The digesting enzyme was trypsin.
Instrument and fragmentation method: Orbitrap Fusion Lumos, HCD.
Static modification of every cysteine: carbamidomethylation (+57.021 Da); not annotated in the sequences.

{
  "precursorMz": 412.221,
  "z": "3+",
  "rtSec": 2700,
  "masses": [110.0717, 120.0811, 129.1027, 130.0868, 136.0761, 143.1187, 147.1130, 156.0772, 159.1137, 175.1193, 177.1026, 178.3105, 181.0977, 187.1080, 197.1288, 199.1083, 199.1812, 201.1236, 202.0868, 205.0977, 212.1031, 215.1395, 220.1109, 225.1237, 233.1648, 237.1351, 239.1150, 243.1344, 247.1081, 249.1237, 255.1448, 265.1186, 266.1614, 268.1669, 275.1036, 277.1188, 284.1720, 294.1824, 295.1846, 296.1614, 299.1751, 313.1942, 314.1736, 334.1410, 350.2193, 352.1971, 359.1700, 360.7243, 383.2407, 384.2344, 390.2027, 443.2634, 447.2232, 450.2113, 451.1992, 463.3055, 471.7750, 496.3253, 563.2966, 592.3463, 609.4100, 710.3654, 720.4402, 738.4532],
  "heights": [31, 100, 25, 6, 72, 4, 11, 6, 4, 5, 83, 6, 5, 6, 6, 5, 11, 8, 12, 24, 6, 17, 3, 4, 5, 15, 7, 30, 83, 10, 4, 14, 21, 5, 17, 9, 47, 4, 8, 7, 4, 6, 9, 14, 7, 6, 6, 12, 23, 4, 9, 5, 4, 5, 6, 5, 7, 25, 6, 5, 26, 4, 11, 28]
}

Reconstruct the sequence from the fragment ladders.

For precursor m/z 412.221 and charge 3+: neutral mass 1233.641 Da.

Stepping through the y ions from the C-terminus, beginning from water plus a proton (19.018):
y1 147.1130: +128.0952 = K
y2 284.1720: +137.0590 = H
y3 383.2407: +99.0687 = V
y4 496.3253: +113.0846 = L/I
y5 609.4100: +113.0847 = L/I
y6 738.4532: +129.0432 = E
From the last y ion to the whole peptide (MH+): 496.20 = an unread stretch

Reading, N- to C-terminus: <gap 496.20>ELLVHK (unresolved stretches are given as masses). Mass does not tell L from I, so L stands for either.

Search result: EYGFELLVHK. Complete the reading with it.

EYGF weighs 496.196, for the gap of 496.20.
Total: 1233.639 Da calculated, 1233.641 Da from the precursor.

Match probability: 99%
Identified fragments: 110.07 -> Imm-H; 120.08 -> Imm-F; 129.10 -> y(1)-H2O+; 130.09 -> y(1)-NH3+; 136.08 -> Imm-Y; 147.11 -> y(1)+; 177.10 -> int(GF-CO); 205.10 -> int(GF); 215.14 -> int(EL-CO); 225.12 -> int(EL-H2O); 237.14 -> int(VH); 243.13 -> int(EL); 249.12 -> int(FE-CO); 265.12 -> a(2)+; 266.16 -> y(2)-H2O+; 275.10 -> b(2)-H2O+; 277.12 -> int(FE); 284.17 -> y(2)+; 334.14 -> int(GFE); 350.22 -> int(LVH); 360.72 -> y(6)-H2O++; 383.24 -> y(3)+; 390.20 -> int(FEL); 443.26 -> y(7)++; 447.22 -> int(GFEL); 463.31 -> int(LLVH); 471.78 -> y(8)++; 496.33 -> y(4)+; 609.41 -> y(5)+; 720.44 -> y(6)-H2O+; 738.45 -> y(6)+